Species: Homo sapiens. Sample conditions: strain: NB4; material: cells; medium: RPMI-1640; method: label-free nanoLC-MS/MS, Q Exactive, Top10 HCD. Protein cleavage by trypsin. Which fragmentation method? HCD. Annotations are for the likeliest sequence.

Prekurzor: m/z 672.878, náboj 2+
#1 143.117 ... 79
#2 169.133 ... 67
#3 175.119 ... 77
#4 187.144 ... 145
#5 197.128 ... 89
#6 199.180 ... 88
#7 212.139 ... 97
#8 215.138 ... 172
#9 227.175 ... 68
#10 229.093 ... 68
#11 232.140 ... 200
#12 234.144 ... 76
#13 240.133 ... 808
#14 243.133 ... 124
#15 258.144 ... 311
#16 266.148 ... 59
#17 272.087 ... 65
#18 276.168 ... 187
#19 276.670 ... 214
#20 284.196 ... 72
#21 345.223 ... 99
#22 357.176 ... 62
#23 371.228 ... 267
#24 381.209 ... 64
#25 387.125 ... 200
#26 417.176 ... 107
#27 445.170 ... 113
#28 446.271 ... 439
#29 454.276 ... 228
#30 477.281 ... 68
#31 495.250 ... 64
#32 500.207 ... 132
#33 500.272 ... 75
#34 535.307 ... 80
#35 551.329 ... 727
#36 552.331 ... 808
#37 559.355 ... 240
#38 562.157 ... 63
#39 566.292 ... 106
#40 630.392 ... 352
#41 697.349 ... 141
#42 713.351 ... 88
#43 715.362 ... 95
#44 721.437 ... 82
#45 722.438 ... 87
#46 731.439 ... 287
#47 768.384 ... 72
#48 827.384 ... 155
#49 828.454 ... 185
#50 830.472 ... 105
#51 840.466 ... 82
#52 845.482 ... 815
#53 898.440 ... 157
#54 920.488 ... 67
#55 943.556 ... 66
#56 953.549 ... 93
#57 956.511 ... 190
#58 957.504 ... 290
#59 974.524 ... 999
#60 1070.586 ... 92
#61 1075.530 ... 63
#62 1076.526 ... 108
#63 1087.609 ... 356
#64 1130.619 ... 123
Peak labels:
- y9, 974.524
- y8, 845.482
- b2-H2O, 240.133
- y4, 446.271
- y10, 1087.609
- y6, 630.392
- b2, 258.144
- y9-NH3, 957.504
- y7, 731.439
- b3, 371.228
- y5, 559.355
- y2, 232.140
- y9-H2O, 956.511
- y8-NH3, 828.454
- int IT, 215.138
- int IT-CO, 187.144
- b6-H2O, 697.349
- int LE, 243.133
- y3, 345.223
- b6, 715.362
- y10-NH3, 1070.586
- int IT-H2O, 197.128
- int LL-CO, 199.180
- y10-H2O++, 535.307
- y1, 175.119
- b4, 500.272
- b7-H2O, 768.384
- int LL, 227.175
- int LEN, 357.176
Potential peptides:
1. [Carbamyl]-TLLENTAITIGR	0.99
Matched intensity: 59%
Source protein: Transportin-1 (TNPO1, Q92973)
Protein positions: 774-785
Protein's organism: Homo sapiens
Precursor neutral mass: 1343.741 Da
Stretches of unproven order: T1-L2